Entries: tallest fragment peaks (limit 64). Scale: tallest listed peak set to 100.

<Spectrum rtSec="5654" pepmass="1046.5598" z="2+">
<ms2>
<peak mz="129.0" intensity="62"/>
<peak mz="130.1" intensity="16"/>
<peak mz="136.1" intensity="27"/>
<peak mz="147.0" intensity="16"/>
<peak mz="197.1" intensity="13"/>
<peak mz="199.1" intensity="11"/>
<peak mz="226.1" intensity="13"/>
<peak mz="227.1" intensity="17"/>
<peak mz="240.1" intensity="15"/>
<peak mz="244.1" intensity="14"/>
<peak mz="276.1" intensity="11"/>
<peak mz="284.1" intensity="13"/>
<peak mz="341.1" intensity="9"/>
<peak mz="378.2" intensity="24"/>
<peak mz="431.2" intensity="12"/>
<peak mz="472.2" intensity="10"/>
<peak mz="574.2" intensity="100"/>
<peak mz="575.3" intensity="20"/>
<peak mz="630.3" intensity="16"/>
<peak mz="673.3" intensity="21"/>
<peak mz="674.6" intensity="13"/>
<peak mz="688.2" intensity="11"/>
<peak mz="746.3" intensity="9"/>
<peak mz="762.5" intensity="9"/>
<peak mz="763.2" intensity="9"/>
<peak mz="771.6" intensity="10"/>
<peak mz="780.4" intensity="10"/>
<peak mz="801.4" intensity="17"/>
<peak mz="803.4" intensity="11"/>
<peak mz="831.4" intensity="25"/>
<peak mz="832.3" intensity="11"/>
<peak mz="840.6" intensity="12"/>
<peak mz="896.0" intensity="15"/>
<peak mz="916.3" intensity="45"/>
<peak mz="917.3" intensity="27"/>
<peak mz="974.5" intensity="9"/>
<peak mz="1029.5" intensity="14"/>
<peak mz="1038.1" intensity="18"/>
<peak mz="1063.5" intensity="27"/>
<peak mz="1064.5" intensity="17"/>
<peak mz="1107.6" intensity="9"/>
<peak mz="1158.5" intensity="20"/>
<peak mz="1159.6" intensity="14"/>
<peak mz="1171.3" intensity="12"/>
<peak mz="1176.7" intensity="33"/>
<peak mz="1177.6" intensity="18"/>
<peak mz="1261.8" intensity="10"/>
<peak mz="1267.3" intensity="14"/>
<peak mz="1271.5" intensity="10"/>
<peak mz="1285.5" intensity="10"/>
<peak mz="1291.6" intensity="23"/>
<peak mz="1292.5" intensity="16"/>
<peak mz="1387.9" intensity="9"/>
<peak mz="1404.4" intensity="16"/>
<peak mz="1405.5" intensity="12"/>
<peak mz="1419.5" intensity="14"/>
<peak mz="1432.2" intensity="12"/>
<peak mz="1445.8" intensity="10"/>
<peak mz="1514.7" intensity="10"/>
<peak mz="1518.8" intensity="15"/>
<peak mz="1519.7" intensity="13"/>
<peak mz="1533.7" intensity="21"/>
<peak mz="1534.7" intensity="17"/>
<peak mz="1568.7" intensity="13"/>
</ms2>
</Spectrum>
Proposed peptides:
* TSLEKELDLFGSVVPVSGSK | 0.99
Monoisotopic mass: 2091.1100 Da
Mass error: -2.3 ppm
Share of listed intensity explained: 57%
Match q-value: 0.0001
Fragment assignments: 574.2 [y6], 129.0 [y1-H2O], 916.3 [y10 or b8], 1176.7 [y12], 1063.5 [y11], 831.4 [y16²⁺], 378.2 [y4], 1291.6 [y13], 1533.7 [y15], 673.3 [y7], 1158.5 [b10-H2O or y12-H2O], 575.3 [y6 13C], 1177.6 [y12 13C], 1064.5 [y11 13C], 801.4 [b7], 1534.7 [y15 13C], 147.0 [y1], 1292.5 [y13 13C], 1518.8 [b14], 896.0 [y17²⁺], 1419.5 [b13], 1029.5 [b9], 284.1 [b3-H2O], 1519.7 [b14 13C], 431.2 [b4], 688.2 [b6]

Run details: Taxonomy: Xenopus laevis. Sample details: material: egg extract; extract: biotinylated H3.3 N-terminal tail peptide pull-down, streptavidin beads. Enzymatic digestion was performed using trypsin. These are HCD spectra acquired on Orbitrap Fusion. The fragment scans are low resolution (about ±0.5 m/z).